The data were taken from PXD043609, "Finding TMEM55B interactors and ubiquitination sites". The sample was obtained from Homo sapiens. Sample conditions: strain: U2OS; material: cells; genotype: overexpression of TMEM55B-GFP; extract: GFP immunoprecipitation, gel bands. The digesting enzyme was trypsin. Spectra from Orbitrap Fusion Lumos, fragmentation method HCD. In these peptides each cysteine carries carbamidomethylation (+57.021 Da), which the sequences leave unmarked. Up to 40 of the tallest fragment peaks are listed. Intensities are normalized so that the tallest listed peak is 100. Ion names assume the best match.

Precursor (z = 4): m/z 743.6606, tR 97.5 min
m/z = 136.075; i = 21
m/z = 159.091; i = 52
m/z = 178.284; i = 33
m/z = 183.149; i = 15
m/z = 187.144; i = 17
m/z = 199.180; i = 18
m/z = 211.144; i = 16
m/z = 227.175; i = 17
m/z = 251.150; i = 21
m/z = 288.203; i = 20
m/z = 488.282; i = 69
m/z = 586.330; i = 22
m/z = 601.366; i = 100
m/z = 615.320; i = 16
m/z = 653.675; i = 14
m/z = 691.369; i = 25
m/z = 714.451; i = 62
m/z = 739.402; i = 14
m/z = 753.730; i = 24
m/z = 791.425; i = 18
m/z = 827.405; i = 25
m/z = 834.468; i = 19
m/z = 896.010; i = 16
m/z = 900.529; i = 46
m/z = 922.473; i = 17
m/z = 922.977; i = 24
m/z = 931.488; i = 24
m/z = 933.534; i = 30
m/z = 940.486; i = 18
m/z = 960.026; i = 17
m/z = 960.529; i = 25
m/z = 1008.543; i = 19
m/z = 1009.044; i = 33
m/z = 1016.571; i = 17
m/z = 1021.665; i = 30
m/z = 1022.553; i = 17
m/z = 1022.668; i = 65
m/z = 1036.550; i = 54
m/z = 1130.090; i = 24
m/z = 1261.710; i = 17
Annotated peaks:
immonium Y	136.075
immonium W	159.091
internal PL-CO	183.149
internal LL-CO	199.180
internal PL	211.144
internal LL	227.175
b2	251.150
y2	288.203
y4	488.282
y5	601.366
b17(3+)	653.675
b18(3+)	691.369
y6	714.451
prec-NH3(4+)	739.402
b7	827.405
y7	900.529
b8-H2O	922.473
b16(2+)	931.488
b8	940.486
y16(2+)	960.026
y16(2+) isotope	960.529
y17(2+)	1016.571
b18(2+)	1036.550
Assignment: HLDLAYNLLEGHRELSPLWLLAELR
Certainty: fairly confident
Error: +1.8 ppm
Matched intensity: 63%
Cleavages seen: 11 of 24
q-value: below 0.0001
From protein: Serine/threonine-protein kinase 11-interacting protein (STK11IP, Q8N1F8)
Protein's organism: Homo sapiens
Order not shown by the fragments: H1-L2, D3-N7, E10-S16, A22-E23, L24-R25